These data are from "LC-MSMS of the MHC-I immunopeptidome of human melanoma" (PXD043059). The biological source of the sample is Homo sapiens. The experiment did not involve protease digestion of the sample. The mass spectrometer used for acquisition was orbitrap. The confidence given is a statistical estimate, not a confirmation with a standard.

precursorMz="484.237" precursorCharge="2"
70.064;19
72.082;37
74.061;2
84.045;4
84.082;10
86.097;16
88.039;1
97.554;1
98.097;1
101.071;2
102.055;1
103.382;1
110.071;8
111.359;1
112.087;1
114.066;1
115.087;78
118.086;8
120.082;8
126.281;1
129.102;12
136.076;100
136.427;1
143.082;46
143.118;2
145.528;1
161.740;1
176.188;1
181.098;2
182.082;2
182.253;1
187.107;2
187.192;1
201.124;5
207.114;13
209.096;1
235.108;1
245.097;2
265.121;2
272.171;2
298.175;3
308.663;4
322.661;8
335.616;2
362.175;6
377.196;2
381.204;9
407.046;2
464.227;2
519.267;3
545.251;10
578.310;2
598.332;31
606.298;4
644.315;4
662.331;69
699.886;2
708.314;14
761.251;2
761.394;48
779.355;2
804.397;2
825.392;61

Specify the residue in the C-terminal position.
Valine, symbol V.

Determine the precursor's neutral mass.
Result 966.459 Da; calc: (m/z − 1.00728) × 2.

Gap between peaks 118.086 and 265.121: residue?
Subtraction gives 147.035, which matches the residue mass of methionine (M) with oxidation (147.035).

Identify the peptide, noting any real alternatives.
AAYGRSPM[Oxidation]V (prob. 0.99)

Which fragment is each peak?
70.064: imm. P
72.082: imm. V
112.087: imm. R-NH3
115.087: a2
118.086: y1
136.076: imm. Y
143.082: b2
201.124: y2-CH4SO
207.114: internal-AY-CO
235.108: internal-AY
245.097: internal-PM[Oxidation]
265.121: y2
298.175: y3-CH4SO
322.661: y6-H2O++
362.175: y3
377.196: internal-YGR
464.227: internal-YGRS
519.267: b5
598.332: y6-CH4SO
606.298: b6
644.315: y6-H2O
662.331: y6
761.394: y7-CH4SO
825.392: y7

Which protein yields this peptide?
Transducin-like enhancer protein 3 (TLE3, Q04726), residues 408 to 416.

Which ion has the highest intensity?
For m/z 136.076, the assignment is imm. Y: the immonium ion of tyrosine.

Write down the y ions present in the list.
y1, y2, y3, y6 and y7.

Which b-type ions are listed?
b2, b5 and b6.